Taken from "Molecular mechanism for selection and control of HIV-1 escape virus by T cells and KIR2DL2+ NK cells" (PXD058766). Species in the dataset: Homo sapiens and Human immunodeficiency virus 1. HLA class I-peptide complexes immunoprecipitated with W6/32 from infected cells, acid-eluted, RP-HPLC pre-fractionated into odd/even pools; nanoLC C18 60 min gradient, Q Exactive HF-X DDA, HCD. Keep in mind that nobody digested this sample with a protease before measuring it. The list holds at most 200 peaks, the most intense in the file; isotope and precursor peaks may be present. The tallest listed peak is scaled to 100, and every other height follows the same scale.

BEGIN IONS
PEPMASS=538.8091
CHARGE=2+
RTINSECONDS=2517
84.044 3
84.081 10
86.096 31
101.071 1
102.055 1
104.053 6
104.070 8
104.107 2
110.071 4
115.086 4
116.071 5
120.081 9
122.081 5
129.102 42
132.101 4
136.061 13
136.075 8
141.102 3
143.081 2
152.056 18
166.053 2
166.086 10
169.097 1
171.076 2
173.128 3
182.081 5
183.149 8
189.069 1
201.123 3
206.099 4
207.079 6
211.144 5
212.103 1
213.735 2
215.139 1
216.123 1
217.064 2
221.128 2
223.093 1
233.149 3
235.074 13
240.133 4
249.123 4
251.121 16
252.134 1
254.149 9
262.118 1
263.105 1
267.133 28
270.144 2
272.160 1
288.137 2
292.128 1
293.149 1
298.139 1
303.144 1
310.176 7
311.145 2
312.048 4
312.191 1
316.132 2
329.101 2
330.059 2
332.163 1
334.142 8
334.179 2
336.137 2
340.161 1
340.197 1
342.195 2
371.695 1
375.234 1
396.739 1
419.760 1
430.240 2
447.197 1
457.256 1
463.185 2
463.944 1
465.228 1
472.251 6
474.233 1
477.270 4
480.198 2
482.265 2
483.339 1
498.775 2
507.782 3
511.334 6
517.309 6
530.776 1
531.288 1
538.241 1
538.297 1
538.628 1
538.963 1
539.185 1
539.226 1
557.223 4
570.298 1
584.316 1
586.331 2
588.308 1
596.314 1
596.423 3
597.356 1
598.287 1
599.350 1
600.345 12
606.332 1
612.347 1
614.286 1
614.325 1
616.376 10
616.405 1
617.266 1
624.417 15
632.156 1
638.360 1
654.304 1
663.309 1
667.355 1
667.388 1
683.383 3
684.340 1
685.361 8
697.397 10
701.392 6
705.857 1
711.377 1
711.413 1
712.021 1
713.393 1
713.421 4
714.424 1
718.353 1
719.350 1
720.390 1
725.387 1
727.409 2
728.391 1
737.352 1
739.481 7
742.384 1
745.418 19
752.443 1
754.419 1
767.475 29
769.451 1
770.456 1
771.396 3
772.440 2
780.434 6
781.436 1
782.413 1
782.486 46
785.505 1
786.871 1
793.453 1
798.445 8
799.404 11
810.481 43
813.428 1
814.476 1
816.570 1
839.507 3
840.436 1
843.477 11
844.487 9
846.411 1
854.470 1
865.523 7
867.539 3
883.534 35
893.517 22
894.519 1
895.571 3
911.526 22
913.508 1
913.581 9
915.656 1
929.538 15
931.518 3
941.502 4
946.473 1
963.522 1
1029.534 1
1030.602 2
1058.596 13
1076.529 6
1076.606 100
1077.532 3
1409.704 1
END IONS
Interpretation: ISRDKPITF
How sure: confident
Close rivals: nothing close
Molecular formula: C49H81N13O14
Share of listed intensity explained: 41%
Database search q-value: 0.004
Neutral mass: 1075.604 Da
Matched peaks: y(1)+ = 166.09; y(2)+ = 267.13; y(4)+ = 477.27; y(6)+ = 720.39; y(8)+ = 963.52; y(8)++ = 482.27; b(2)+ = 201.12; b(4)+ = 472.25; b(5)+ = 600.35; b(6)+ = 697.40; b(7)+ = 810.48; b(8)+ = 911.53; y(2)-H2O+ = 249.12; y(7)-NH3++ = 430.24; b(3)-NH3+ = 340.20; b(7)-NH3+ = 793.45; b(7)-H2O++ = 396.74; b(8)-H2O+ = 893.52; a(2)+ = 173.13; a(7)+ = 782.49; a(8)+ = 883.53; p+ = 1076.61; internal PIT = 312.19; imm(K-NH3) = 84.08; imm(L/I) = 86.10; imm(F) = 120.08; b(8)-H2O+ isotope = 894.52